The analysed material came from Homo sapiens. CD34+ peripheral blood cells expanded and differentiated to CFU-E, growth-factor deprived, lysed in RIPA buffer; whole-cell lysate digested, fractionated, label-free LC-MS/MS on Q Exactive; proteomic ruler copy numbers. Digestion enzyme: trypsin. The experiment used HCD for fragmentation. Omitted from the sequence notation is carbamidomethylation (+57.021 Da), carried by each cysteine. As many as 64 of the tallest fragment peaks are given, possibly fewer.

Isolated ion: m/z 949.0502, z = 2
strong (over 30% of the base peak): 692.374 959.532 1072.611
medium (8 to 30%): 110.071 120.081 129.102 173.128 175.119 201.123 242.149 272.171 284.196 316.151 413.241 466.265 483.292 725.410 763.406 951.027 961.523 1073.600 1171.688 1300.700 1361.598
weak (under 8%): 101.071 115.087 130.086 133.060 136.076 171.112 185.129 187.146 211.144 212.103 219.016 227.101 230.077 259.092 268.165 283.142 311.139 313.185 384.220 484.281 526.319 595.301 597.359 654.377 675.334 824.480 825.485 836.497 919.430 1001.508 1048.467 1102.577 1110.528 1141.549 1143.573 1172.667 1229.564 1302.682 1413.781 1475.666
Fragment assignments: y_1 = 175.119 | y_2 = 272.171 | y_6 = 692.374 | y_7 = 763.406 | y_9 = 959.532 | y_10 = 1072.611 | y_11 = 1171.688 | b_2 = 171.112 | b_3 = 284.196 | b_5 = 483.292 | b_7 = 725.410 | b_8 = 824.480 | b_5-NH3 = 466.265 | internal-AL = 185.129 | internal-LP = 211.144 | internal-PE = 227.101 | internal-LQ = 242.149 | internal-PVA = 268.165 | internal-LQA = 313.185 | internal-ALEV = 413.241 | Imm-Q = 101.071 | b_8 13C = 825.485
Candidate sequences:
1. AVLQALEVLPVAPPPEPR as its M+1 isotope - 75%
2. AVLQ[+0.9840]ALEVLPVAPPPEPR - 10%
Source protein: ATPase family AAA domain-containing protein 2 (ATAD2, Q6PL18)
Observed mass: 1896.086 Da (M+1 peak)